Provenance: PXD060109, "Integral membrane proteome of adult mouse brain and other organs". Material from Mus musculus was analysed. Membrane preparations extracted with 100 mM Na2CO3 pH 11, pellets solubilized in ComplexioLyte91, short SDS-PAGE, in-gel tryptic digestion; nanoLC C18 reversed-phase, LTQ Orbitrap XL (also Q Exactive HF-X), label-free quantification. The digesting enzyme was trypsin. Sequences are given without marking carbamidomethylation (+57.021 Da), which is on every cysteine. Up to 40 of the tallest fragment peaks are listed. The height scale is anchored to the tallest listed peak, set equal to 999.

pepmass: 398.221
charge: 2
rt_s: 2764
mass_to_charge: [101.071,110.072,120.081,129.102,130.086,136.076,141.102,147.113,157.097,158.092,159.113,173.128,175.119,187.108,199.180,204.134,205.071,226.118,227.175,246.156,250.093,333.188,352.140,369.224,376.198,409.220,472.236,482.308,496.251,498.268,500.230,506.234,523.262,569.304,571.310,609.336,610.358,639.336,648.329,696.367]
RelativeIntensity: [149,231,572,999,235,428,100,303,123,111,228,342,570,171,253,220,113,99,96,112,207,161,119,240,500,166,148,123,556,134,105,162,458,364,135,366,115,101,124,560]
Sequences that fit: {"VSIYSAR": "99%"}
Chemical formula: C35H58N10O11
Calculated monoisotopic mass: 794.4287 Da
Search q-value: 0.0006
Protein match: Potassium voltage-gated channel subfamily KQT member 1 (Kcnq1, P97414)
Position in protein: 90-96
Taxon: Mus musculus
Precursor neutral mass: 794.427 Da
Stretches of unproven order: none
Assigned peaks:
175.119 y1
696.367 y6
496.251 y4
136.076 Imm-Y
609.336 y5
159.113 a2
187.108 b2
333.188 y3
246.156 y2
158.092 y1-NH3